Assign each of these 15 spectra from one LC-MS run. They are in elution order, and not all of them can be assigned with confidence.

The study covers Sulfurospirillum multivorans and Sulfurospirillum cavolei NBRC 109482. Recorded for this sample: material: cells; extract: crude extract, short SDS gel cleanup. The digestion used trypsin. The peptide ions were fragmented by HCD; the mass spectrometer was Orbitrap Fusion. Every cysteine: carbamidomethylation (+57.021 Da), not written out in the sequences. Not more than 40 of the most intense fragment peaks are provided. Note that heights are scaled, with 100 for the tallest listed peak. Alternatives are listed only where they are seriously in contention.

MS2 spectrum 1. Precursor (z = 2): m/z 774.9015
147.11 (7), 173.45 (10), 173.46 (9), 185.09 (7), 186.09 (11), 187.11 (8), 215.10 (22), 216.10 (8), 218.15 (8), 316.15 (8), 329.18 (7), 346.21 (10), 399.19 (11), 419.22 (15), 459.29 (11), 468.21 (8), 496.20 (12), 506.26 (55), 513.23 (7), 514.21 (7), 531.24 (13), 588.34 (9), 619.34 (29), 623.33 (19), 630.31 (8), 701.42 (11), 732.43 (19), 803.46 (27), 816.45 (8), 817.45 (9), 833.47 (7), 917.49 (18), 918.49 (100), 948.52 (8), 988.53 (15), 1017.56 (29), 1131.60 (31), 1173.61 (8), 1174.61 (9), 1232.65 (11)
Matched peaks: 918.49 [y9], 506.26 [y5], 1131.60 [y11], 1017.56 [y10], 619.34 [y6], 803.46 [y8], 215.10 [b2], 732.43 [y7], 419.22 [y4], 531.24 [b5], 399.19 [b4-H2O], 1232.65 [y12], 316.15 [b3], 216.10 [internal TN], 187.11 [a2], 630.31 [b6], 147.11 [y1], 514.21 [b5-NH3], 513.23 [b5-H2O]
Leading candidate: VDTTNVDALISGSQK selected as M+1
Confidence in the match: 99%
Intensity explained: 66%
Bond coverage: 11 of 14

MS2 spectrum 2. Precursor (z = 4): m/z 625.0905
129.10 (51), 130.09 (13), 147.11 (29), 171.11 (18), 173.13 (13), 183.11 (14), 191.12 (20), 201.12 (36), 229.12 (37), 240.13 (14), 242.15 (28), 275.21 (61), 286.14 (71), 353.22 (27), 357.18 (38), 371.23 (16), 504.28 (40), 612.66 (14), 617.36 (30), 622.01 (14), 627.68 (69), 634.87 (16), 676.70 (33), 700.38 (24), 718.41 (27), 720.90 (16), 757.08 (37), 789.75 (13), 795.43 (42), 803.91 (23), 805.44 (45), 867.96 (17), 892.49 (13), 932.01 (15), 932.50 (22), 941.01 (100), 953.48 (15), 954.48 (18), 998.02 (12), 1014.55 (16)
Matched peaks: 286.14 [b3], 275.21 [y2], 129.10 [y1-H2O], 795.43 [y22³⁺], 504.28 [y4], 357.18 [internal N[Deamidated]GLA], 757.08 [y21³⁺], 229.12 [b2], 201.12 [a2], 676.70 [y18³⁺], 617.36 [y5], 147.11 [y1], 242.15 [internal GLA], 700.38 [y19³⁺], 932.50 [y17-NH3²⁺], 171.11 [internal GL], 634.87 [y11²⁺], 1014.55 [y18²⁺], 720.90 [y13²⁺], 892.49 [y16²⁺], 130.09 [y1-NH3]
Leading candidate: IN[Deamidated]GLAFPTNKGDGLDRPILNDKK
Confidence in the match: 98%
Intensity explained: 58%
Bond coverage: 12 of 22

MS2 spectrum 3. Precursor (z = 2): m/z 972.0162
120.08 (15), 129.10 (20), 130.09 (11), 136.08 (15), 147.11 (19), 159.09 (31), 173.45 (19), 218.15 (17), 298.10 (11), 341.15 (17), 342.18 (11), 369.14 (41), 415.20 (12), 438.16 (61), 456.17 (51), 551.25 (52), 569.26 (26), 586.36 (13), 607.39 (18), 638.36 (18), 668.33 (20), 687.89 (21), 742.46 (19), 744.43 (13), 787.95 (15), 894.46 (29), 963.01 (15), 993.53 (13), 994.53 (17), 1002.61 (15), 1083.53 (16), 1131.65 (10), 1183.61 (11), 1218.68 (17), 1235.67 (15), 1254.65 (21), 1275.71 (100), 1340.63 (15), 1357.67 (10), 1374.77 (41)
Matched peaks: 1254.65 [y11], 129.10 [y1-H2O], 147.11 [y1], 607.39 [y5], 963.01 [p-NH3²⁺], 120.08 [Imm-F], 1183.61 [y10], 130.09 [y1-NH3]
Leading candidate: STITATIANDAFEPLHLK selected as M+1
Confidence in the match: 60%

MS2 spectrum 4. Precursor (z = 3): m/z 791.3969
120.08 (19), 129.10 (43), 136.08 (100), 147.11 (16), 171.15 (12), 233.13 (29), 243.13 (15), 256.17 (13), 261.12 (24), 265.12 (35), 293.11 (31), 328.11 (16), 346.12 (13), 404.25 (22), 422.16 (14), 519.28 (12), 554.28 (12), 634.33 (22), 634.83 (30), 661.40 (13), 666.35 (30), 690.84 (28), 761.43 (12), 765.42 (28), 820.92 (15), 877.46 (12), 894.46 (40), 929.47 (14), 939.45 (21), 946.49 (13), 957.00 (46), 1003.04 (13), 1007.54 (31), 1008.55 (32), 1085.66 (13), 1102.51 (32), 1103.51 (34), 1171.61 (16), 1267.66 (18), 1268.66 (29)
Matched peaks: 136.08 [Imm-Y], 129.10 [y1-H2O], 894.46 [y7], 265.12 [a2], 1103.51 [b17-NH3²⁺], 1008.55 [y8+i], 1102.51 [b8], 1007.54 [y8], 293.11 [b2], 634.83 [y10²⁺+i], 666.35 [y5], 1268.66 [y10+i], 233.13 [internal YP-CO], 765.42 [y6], 261.12 [internal YP], 404.25 [y3], 634.33 [y10²⁺], 939.45 [b7], 120.08 [Imm-F], 1267.66 [y10], 147.11 [y1], 243.13 [internal EL], 422.16 [b3], 519.28 [y4]
Leading candidate: YEEFKELYPYLEVFDKEK selected as M+3
Confidence in the match: 99%
Intensity explained: 73%
Bond coverage: 11 of 17

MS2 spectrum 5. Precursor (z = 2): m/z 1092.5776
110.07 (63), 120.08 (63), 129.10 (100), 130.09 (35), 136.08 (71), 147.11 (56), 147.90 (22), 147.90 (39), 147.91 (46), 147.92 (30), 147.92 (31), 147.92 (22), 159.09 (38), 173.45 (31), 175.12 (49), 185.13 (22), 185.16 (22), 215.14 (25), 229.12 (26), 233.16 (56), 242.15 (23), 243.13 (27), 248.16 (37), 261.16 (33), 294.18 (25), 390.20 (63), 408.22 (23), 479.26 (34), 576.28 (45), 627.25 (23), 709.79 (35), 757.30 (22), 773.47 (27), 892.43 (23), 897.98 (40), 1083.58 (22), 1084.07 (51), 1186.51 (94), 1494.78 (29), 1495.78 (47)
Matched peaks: 129.10 [y1-H2O], 390.20 [b3], 120.08 [Imm-F], 233.16 [a2], 147.11 [y1], 1495.78 [y13+i], 576.28 [b4], 159.09 [Imm-W], 130.09 [y1-NH3], 479.26 [y4], 261.16 [b2], 1494.78 [y13], 294.18 [y2], 408.22 [y3]
Leading candidate: FIEWITTDKVQTEIANFK selected as M+1
Confidence in the match: 90%
Intensity explained: 41%
Bond coverage: 8 of 17

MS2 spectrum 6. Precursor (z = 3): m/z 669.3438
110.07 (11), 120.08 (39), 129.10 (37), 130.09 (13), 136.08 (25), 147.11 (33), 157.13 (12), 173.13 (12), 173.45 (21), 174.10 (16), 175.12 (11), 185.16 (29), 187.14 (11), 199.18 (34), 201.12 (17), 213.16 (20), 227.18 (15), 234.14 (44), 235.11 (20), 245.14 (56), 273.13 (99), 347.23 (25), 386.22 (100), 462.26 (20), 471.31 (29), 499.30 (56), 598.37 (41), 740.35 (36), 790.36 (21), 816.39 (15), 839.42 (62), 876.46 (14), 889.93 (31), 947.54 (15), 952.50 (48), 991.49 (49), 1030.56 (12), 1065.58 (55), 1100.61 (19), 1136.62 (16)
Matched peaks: 120.08 [Imm-F], 199.18 [a2], 889.93 [y15²⁺], 227.18 [b2], 816.39 [y14²⁺], 1030.56 [y9], 175.12 [y1]
Leading candidate: LLFDDEELGELAKDELR selected as M+1
Confidence in the match: 80%

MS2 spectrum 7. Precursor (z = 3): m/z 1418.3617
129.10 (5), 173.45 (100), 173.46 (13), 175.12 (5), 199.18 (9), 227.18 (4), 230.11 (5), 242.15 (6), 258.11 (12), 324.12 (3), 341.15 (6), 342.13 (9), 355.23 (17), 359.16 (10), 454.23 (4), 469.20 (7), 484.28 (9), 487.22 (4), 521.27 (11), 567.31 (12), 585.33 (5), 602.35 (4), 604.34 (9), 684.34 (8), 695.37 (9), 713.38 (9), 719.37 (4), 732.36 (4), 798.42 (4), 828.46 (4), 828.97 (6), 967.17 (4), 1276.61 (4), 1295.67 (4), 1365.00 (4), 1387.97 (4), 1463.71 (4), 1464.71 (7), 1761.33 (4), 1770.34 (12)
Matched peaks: 355.23 [b3], 567.31 [b5-H2O], 359.16 [internal QET], 604.34 [y6], 484.28 [b4], 713.38 [b6], 342.13 [internal PDE], 199.18 [a2], 695.37 [b6-H2O], 1464.71 [y14+i], 341.15 [internal QPD], 585.33 [b5], 175.12 [y1], 719.37 [y7], 1761.33 [y33-NH3²⁺], 227.18 [b2], 732.36 [y14²⁺], 1463.71 [y14], 1276.61 [y24²⁺], 487.22 [internal QETQ], 324.12 [internal PDE-H2O]
Leading candidate: IIQETQPDEIYNLAAMSHVAVSFETPEYVANADGTGTLR selected as M+2
Confidence in the match: 65%
Other candidates: IIQETQPDEIYN[Deamidated]LAAMSHVAVSFETPEYVANADGTGTLR selected as M+1, 25%
The 1 Da shift has two readings: isotope or deamidation.

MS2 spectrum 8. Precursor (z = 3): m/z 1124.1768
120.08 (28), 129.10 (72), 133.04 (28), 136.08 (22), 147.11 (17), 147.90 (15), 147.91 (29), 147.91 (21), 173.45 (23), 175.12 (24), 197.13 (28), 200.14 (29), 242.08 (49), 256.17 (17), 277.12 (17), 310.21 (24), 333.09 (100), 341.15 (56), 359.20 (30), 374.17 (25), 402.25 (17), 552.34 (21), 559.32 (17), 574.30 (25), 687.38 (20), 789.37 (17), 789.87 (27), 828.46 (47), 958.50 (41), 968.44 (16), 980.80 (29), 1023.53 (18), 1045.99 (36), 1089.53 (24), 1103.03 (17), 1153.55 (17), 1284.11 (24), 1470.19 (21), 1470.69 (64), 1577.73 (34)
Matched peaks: 333.09 [b3], 1470.69 [y27²⁺+i], 1045.99 [y20²⁺], 359.20 [y3], 133.04 [Imm-C(cam)], 120.08 [Imm-F], 374.17 [internal PFE], 175.12 [y1], 136.08 [Imm-Y], 1470.19 [y27²⁺], 1023.53 [y9], 559.32 [y5]
Leading candidate: N[Deamidated]GCVPFEFNTIGVDDGIAMGHDGMLYSLPSR
Confidence in the match: 60%

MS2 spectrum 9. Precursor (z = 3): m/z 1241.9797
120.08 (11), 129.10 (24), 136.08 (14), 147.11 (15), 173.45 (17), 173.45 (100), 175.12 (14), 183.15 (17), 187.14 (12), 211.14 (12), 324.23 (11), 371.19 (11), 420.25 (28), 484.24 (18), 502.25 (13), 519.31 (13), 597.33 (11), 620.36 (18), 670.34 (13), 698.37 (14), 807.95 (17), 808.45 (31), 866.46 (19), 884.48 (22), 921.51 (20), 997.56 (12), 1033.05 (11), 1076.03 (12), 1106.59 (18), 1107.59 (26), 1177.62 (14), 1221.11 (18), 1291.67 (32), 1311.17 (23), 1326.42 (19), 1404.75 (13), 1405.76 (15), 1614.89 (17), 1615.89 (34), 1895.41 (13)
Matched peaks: 1615.89 [y16+i], 1291.67 [y13], 808.45 [y16²⁺+i], 420.25 [y4], 1107.59 [y11+i], 129.10 [y1-H2O], 884.48 [b9-H2O], 921.51 [y9], 620.36 [y6], 484.24 [b5-H2O], 1106.59 [y11], 1614.89 [y16], 807.95 [y16²⁺], 183.15 [internal PI-CO], 1405.76 [y14+i], 147.11 [y1], 136.08 [Imm-Y], 1177.62 [y12], 698.37 [b7-H2O], 519.31 [y5], 502.25 [b5], 1404.75 [y14], 211.14 [internal PI], 187.14 [a2], 997.56 [b10-H2O], 597.33 [b6-H2O], 324.23 [internal PII]
Leading candidate: TISAELTSVLNTGGENYIASSPIINANAGMITVTATK selected as M+1
Confidence in the match: 85%
Intensity explained: 64%
Bond coverage: 11 of 36

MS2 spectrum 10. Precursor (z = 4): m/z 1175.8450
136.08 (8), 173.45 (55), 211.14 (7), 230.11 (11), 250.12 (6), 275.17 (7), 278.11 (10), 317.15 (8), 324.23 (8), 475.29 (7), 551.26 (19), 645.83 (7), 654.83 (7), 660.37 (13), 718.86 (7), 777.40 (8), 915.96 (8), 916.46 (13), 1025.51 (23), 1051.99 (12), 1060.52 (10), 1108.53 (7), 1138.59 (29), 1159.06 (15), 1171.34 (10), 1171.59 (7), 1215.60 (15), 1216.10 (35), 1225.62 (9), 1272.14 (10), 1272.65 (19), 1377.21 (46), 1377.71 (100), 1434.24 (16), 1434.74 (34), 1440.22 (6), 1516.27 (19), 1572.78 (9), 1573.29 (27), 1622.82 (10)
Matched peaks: 1377.71 [y23²⁺+i], 1377.21 [y23²⁺], 1216.10 [y20²⁺+i], 1434.74 [y24²⁺], 1138.59 [b10], 1573.29 [y26²⁺], 1025.51 [b9], 1516.27 [y25²⁺], 551.26 [b5], 1272.65 [y21²⁺+i], 1215.60 [y20²⁺], 1159.06 [y19²⁺], 916.46 [b16²⁺+i], 660.37 [y6], 1051.99 [y17²⁺], 230.11 [internal TQ], 1272.14 [y21²⁺], 278.11 [internal NY], 1622.82 [y27²⁺], 1225.62 [b11], 317.15 [internal STQ], 324.23 [internal PLL], 136.08 [Imm-Y], 915.96 [b16²⁺], 777.40 [b14²⁺], 275.17 [y2], 654.83 [b12-H2O²⁺], 718.86 [b13-H2O²⁺], 211.14 [internal PL], 475.29 [y4], 1108.53 [y18²⁺], 250.12 [internal NY-CO]
Leading candidate: ANDIHPYTLLSTQVNYN[Deamidated]PLLLTLTQYEDRDQMYIANSIQK selected as M+2
Confidence in the match: 55%
Other candidates: ANDIHPYTLLSTQVNYNPLLLTLTQYEDRDQMYIANSIQK selected as M+3, 20%; ANDIHPYTLLSTQVN[Deamidated]YNPLLLTLTQYEDRDQMYIANSIQK selected as M+2, 15%
The 1 Da shift has two readings: isotope or deamidation.

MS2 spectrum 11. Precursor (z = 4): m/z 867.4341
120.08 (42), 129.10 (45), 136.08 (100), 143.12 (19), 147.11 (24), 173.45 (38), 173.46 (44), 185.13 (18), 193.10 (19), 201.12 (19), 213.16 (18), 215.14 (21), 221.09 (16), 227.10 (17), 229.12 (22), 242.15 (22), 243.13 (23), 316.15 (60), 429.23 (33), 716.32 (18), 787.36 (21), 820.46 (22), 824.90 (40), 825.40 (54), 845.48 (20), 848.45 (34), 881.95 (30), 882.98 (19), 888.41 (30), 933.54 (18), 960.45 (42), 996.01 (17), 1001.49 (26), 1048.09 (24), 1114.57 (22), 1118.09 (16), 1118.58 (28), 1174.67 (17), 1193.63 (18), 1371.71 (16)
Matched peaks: 136.08 [Imm-Y], 316.15 [b3], 129.10 [y1-H2O], 120.08 [Imm-F], 848.45 [y16²⁺], 429.23 [b4], 888.41 [y8], 1001.49 [y9], 147.11 [y1], 1114.57 [y10], 787.36 [y7], 716.32 [y6], 1371.71 [y13]
Leading candidate: SDIIVGCLSTVFSNN[Deamidated]YPNISGILLTAGM[Oxidation]MPHK
Confidence in the match: 30%
Other candidates: SDIIVGCLSTVFSN[Deamidated]NYPNISGILLTAGM[Oxidation]MPHK, 25%; SDIIVGCLSTVFSNNYPNISGILLTAGMM[Oxidation]PHK selected as M+1, 15%; SDIIVGCLSTVFSNNYPNISGILLTAGM[Oxidation]MPHK selected as M+1, 15%

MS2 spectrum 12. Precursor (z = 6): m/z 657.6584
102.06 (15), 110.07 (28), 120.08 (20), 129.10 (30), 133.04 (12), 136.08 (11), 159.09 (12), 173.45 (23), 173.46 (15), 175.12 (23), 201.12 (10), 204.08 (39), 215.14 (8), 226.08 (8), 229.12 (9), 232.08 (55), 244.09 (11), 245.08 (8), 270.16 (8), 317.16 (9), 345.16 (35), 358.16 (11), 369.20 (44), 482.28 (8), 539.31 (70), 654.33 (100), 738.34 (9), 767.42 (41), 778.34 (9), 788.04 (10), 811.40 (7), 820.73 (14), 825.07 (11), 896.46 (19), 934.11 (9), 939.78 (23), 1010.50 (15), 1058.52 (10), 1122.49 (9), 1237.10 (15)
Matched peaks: 654.33 [y6], 539.31 [y5], 232.08 [b2], 369.20 [y3], 767.42 [y7], 204.08 [a2], 345.16 [b3], 110.07 [Imm-H], 175.12 [y1], 939.78 [b25³⁺], 896.46 [y8], 102.06 [Imm-E], 1010.50 [y9], 820.73 [b22³⁺], 133.04 [a1], 159.09 [Imm-W], 244.09 [internal NE], 358.16 [internal IED], 201.12 [internal DL-CO], 1122.49 [b10], 317.16 [a3], 229.12 [internal DL], 245.08 [internal DE], 226.08 [internal NE-H2O], 482.28 [y4], 270.16 [y5²⁺]
Leading candidate: CAIPDHDEALKWMSQALIHSGVIEDLNELDGIGHR selected as M+1
Confidence in the match: 90%
Intensity explained: 77%
Bond coverage: 13 of 34

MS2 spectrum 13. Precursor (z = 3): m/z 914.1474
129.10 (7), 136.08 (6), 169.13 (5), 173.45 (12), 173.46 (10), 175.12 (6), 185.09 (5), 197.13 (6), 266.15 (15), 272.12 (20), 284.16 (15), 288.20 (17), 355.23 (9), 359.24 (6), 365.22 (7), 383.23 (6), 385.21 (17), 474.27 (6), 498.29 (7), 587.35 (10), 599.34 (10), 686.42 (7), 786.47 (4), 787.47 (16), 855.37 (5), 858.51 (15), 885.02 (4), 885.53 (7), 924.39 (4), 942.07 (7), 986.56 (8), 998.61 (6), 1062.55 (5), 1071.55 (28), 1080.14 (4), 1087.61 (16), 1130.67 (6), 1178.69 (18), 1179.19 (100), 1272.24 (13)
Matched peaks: 1071.55 [y20²⁺], 272.12 [b3], 385.21 [b4], 1087.61 [y10], 787.47 [y7], 858.51 [y8], 587.35 [y5], 599.34 [b6], 986.56 [y9], 498.29 [b5], 686.42 [y6], 474.27 [y4], 359.24 [y3], 175.12 [y1], 1062.55 [y20-H2O²⁺]
Leading candidate: DGVLITPPN[Deamidated]DTSLESITQATVLDLAR
Confidence in the match: 90%
Intensity explained: 37%
Bond coverage: 13 of 25

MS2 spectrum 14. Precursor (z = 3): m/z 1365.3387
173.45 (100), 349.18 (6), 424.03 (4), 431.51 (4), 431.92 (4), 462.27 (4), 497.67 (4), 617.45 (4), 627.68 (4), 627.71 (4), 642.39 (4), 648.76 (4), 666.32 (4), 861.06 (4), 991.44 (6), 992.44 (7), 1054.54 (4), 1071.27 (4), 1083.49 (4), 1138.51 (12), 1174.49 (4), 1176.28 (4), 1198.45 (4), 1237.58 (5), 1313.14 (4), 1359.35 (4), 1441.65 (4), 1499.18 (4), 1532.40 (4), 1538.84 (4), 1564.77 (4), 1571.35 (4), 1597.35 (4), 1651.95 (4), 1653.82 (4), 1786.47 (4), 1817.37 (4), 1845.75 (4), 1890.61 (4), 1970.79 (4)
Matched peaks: 1138.51 [y10], 992.44 [y9+i], 991.44 [y9], 349.18 [y3], 1237.58 [y11], 462.27 [y4]
Leading candidate: CTIDTLLENGILPIINENDATATEELVFGDNDQLSSR selected as M+3
Confidence in the match: 50%
Other candidates: CTIDTLLEN[Deamidated]GILPIINENDATATEELVFGDNDQLSSR selected as M+2, 5%
The 1 Da shift has two readings: isotope or deamidation.

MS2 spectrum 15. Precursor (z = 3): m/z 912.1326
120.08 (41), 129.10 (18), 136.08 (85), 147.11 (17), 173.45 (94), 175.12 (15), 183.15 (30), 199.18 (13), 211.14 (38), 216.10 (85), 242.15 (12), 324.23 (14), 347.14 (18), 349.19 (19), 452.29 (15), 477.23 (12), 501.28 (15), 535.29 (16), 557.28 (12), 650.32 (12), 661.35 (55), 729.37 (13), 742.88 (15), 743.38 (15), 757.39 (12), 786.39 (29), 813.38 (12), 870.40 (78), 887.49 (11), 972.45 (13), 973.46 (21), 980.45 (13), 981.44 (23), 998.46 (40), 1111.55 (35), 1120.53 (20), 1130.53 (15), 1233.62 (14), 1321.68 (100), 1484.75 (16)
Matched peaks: 1321.68 [y12], 216.10 [b2], 136.08 [Imm-Y], 870.40 [y8], 661.35 [y12²⁺], 120.08 [Imm-F], 998.46 [y9], 211.14 [internal PL], 1111.55 [y10], 183.15 [internal PL-CO], 981.44 [y9-NH3], 349.19 [y3], 129.10 [y1-H2O], 347.14 [b3], 147.11 [y1], 535.29 [y5], 1484.75 [y13], 743.38 [y13²⁺+i], 452.29 [internal PLLQ], 742.88 [y13²⁺], 324.23 [internal PLL], 980.45 [y9-H2O], 242.15 [internal LQ], 650.32 [y6], 813.38 [y7], 477.23 [internal ISEF]
Leading candidate: SQMP[Oxidation]ISISEFLYPLLQGYDSVAMK selected as M+1
Confidence in the match: 55%
Other candidates: SQMPISISEFLYP[Oxidation]LLQGYDSVAMK selected as M+1, 15%; SQM[Oxidation]PISISEFLYPLLQGYDSVAMK selected as M+1, 15%
Too few site-determining ions to place the modification firmly.